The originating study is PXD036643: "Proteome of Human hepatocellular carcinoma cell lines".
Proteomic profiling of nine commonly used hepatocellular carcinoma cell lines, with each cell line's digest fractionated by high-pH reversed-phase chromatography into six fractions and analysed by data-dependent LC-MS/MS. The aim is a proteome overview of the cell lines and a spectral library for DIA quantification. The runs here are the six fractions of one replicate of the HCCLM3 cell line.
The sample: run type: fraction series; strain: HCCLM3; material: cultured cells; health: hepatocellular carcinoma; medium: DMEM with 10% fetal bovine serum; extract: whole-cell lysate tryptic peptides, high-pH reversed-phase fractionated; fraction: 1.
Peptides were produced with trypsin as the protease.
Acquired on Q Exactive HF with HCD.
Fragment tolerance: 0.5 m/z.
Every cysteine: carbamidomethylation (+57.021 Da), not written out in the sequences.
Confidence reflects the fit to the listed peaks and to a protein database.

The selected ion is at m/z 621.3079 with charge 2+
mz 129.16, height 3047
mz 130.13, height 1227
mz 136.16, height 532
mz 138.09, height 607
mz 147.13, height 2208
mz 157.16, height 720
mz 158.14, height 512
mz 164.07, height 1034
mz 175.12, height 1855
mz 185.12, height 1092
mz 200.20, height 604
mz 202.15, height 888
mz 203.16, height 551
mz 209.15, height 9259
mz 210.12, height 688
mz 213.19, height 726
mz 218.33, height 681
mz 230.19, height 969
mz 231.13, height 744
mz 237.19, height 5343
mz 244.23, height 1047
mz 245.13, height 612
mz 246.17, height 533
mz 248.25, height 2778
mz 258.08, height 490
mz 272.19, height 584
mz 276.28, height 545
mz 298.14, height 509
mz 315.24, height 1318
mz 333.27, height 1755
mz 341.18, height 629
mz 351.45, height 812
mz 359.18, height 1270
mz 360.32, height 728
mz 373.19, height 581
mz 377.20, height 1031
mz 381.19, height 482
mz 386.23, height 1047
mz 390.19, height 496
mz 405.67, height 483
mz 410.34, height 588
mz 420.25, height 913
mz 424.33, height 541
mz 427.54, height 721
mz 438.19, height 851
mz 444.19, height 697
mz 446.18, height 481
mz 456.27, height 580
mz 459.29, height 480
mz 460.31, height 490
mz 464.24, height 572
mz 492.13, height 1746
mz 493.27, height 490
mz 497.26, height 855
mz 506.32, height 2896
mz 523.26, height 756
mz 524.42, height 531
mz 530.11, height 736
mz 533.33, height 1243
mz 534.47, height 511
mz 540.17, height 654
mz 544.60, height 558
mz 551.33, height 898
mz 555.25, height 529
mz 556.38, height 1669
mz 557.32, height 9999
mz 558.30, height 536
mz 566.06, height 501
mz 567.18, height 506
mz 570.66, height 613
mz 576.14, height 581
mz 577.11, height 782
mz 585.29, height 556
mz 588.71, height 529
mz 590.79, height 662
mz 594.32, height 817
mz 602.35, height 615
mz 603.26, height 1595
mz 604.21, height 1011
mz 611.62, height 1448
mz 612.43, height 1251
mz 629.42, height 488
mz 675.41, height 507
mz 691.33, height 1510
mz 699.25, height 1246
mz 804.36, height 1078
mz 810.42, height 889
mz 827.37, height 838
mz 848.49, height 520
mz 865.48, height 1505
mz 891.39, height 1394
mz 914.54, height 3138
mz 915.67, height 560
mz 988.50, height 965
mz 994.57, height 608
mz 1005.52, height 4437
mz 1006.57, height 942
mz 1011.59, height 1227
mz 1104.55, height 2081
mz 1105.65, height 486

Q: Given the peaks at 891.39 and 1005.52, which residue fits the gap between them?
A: It works out to 114.13, which fits asparagine (N) (residue mass 114.04).

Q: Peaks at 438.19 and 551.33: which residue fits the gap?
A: The peaks are 113.14 apart, matching leucine or isoleucine (L/I) with residue mass 113.08.

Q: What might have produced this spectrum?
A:
1. HVNSLAQDETK, probability 99%

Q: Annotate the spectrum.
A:
129.16: y1-18
147.13: y1
209.15: a2
230.19: y2-18
237.19: b2
248.25: y2
333.27: b3-18
359.18: y3-18
377.20: y3
420.25: b4-18
438.19: b4
492.13: y4
493.27: y4 13C
533.33: b5-18
534.47: b5-18 13C
551.33: b5
594.32: a6
602.35: y5-18
603.26: y5-17
691.33: y6
804.36: y7
848.49: b8-17
865.48: b8
891.39: y8
988.50: y9-17
994.57: b9
1005.52: y9
1006.57: y9 13C
1104.55: y10
1105.65: y10 13C

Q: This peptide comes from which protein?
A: Golgin subfamily A member 4 (GOLGA4, Q13439), residues 1121 to 1131.

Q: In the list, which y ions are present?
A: y1, y2, y3, y4, y6, y7, y8, y9 and y10.

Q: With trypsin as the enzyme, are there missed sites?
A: No missed sites.

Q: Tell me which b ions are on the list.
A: b2, b4, b5, b8 and b9.